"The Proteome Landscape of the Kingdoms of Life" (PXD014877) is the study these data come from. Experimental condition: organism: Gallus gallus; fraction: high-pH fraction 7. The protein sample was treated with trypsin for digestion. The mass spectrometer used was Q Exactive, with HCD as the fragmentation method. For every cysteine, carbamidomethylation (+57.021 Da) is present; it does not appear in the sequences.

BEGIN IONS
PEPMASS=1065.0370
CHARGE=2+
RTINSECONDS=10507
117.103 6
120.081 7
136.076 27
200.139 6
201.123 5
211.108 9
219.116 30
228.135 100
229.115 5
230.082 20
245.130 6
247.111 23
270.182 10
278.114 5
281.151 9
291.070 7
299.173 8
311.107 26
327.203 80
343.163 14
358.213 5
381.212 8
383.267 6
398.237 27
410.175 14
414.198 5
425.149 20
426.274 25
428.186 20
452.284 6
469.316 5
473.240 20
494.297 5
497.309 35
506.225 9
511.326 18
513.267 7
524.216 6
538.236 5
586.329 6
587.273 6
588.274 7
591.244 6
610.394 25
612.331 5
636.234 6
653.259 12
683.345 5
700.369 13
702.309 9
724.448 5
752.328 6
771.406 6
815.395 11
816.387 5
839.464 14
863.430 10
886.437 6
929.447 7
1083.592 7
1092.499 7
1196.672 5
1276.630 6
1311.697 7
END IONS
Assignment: VQVVAINDPFIDLNYM[Oxidation]VY (confidence 99%)
Calculated mass: 2128.0551 Da | Share of listed intensity explained: 72% | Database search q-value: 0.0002
Identified fragments: y2 281.151, y3 428.186, b2 228.135, b3 327.203, b4 426.274, b5 497.309, b6 610.394, b8 839.464, b10 1083.592, b11 1196.672, b12 1311.697, y3-18 410.175, b2-17 211.108, a2 200.139, a5 469.316, int. M[Oxidation]V-28 219.116, int. PF 245.130, int. M[Oxidation]V 247.111, int. VVA 270.182, int. NY 278.114, int. AIN 299.173, int. YM[Oxidation] 311.107, int. IND 343.163, int. PFI 358.213, int. VVAI 383.267, int. AIND 414.198, int. NYM[Oxidation] 425.149, int. DPFI 473.240, int. DLNY 506.225, int. NYM[Oxidation]V 524.216, int. LNYM[Oxidation] 538.236, int. PFIDL 586.329, int. PFIDLN 700.369, immonium F 120.081, immonium Y 136.076